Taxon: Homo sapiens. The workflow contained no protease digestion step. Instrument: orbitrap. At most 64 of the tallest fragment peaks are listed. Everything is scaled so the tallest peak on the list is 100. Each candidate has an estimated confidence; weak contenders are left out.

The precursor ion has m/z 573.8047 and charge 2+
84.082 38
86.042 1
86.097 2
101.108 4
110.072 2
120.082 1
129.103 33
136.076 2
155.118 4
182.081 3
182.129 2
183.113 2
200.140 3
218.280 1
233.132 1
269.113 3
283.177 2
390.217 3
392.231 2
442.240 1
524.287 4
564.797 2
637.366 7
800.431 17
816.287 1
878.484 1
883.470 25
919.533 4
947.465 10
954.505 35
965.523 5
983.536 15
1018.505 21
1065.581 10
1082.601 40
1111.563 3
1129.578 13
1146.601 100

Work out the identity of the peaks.
  182.081 y1
  269.113 y2
  524.287 y4
  637.366 y5
  800.431 y6
  947.465 y7
  1018.505 y8
  200.140 b2
  390.217 b6 2+
  965.523 b8
  883.470 y7-CH4SO
  954.505 y8-CH4SO
  182.129 b2-H2O
  183.113 b2-NH3
  283.177 b3-CH4SO
  101.108 a1
  564.797 p-H2O 2+
  1146.601 p
  84.082 imm K-NH3
  86.097 imm L/I
  136.076 imm Y

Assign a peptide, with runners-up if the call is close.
{"KAM[Oxidation]YIRVSY": "near certain, 99%"}